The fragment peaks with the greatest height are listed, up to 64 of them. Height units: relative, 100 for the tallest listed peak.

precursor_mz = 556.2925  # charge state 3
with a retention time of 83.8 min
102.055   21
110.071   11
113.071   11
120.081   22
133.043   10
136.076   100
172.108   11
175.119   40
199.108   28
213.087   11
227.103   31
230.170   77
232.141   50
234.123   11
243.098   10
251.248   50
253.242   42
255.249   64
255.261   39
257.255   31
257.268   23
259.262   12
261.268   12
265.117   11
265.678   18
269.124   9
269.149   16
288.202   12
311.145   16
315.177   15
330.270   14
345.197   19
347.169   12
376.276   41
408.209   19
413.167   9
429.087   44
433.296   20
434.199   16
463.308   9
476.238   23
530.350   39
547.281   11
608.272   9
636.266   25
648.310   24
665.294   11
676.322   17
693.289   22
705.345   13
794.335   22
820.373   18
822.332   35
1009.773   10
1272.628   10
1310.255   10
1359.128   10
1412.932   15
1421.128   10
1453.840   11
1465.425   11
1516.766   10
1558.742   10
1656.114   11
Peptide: (ac)-SGPEVANTPGGGAPGK(tmt)
Chance of being right: 0.90
Modifications: acetylation on the N-terminus and a TMT 6/10/11-plex tag on K16; Formula: C68[13C]4H116N19[15N]O25; Monoisotopic mass: 1665.8525 Da; Mass error: +1.9 ppm; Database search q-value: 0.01; Order taken from the database: S1-E4, V5-A13
Annotated peaks: 376.276 -> y1, 433.296 -> y2, 530.350 -> y3, 265.678 -> y3²⁺, 413.167 -> b4, 102.055 -> a1, 230.170 -> intact tag

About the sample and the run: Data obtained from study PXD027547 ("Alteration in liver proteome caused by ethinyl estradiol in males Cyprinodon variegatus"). In terms of species, the sample is from Cyprinodon variegatus. Sample details: run type: fraction series; material: liver; sex: male; TMT mix: 5 ethinyl estradiol 100 ng/L pools and 5 solvent control (DMSO) pools; time: 7 days exposure. Protein digestion was performed with trypsin. The instrument was LTQ Orbitrap Elite.